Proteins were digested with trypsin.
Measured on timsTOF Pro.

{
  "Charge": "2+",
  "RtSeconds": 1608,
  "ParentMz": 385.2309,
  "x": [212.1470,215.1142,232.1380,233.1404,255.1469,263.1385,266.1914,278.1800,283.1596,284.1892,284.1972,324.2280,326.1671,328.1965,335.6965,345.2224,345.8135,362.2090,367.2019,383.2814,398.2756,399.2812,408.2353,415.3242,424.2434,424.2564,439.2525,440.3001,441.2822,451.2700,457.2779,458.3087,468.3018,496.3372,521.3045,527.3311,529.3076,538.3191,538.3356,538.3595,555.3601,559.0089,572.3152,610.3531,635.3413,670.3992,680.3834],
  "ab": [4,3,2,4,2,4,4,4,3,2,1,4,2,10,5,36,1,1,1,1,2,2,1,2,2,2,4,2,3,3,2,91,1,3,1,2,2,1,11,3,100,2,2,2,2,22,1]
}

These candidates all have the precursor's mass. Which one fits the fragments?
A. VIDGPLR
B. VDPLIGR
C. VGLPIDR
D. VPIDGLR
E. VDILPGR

It's B: VDPLIGR.

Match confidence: 99%
Matched peaks: {"y2-NH3": 215.1142, "y2": 232.1380, "y5²⁺": 278.1800, "internal LIG": 284.1972, "internal PLI": 324.2280, "internal DPL": 326.1671, "y3-NH3": 328.1965, "y6²⁺": 335.6965, "y3": 345.2224, "internal DPLI": 439.2525, "y4-NH3": 441.2822, "y4": 458.3087, "b5": 538.3191, "y5-NH3": 538.3356, "y5": 555.3601, "y6": 670.3992}